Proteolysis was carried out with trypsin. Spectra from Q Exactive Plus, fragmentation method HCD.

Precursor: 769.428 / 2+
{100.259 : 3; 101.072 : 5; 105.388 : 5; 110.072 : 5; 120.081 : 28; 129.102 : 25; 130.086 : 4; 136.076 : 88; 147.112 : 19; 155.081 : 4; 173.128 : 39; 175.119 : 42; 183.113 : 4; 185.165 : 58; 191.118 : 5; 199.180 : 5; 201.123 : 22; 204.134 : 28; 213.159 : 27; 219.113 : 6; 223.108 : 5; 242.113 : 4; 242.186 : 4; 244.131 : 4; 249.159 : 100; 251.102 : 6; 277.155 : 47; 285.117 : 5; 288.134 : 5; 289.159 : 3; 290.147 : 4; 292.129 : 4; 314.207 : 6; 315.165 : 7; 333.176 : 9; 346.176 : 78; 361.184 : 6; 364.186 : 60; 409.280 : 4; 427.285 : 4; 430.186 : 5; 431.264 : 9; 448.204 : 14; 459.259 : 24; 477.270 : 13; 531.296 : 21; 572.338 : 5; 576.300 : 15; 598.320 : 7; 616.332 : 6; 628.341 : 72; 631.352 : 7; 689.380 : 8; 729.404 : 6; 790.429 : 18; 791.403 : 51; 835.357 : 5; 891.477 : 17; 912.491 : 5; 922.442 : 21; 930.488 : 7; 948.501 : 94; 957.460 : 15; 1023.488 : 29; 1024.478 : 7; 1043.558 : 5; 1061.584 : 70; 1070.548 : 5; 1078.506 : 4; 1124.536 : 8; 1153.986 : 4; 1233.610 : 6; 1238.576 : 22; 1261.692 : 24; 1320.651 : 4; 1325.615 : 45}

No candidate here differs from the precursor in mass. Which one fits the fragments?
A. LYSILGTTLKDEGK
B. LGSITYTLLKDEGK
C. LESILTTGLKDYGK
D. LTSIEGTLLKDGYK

A fits best.

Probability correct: 0.99
Peak assignments: 147.11: y1 +K | 204.13: y2 +G | 333.18: y3 +E | 448.20: y4 +D | 576.30: y5 +K | 689.38: y6 +L | 790.43: y7 +T | 891.48: y8 +T | 948.50: y9 +G | 1061.58: y10 +L | 531.30: y10++ | 1261.69: y12 +SI | 631.35: y12++ | 277.16: b2 +LY | 364.19: b3 +S | 477.27: b4 +I | 129.10: y1-H2O | 130.09: y1-NH3 | 315.17: y3-H2O | 930.49: y9-H2O | 346.18: b3-H2O | 459.26: b4-H2O | 572.34: b5-H2O | 249.16: a2 | 173.13: int. SI-CO | 183.11: int. SI-H2O | 201.12: int. SI | 223.11: int. YS-CO | 242.19: int. LK | 244.13: int. KD | 251.10: int. YS | 314.21: int. SIL | 136.08: imm(Y)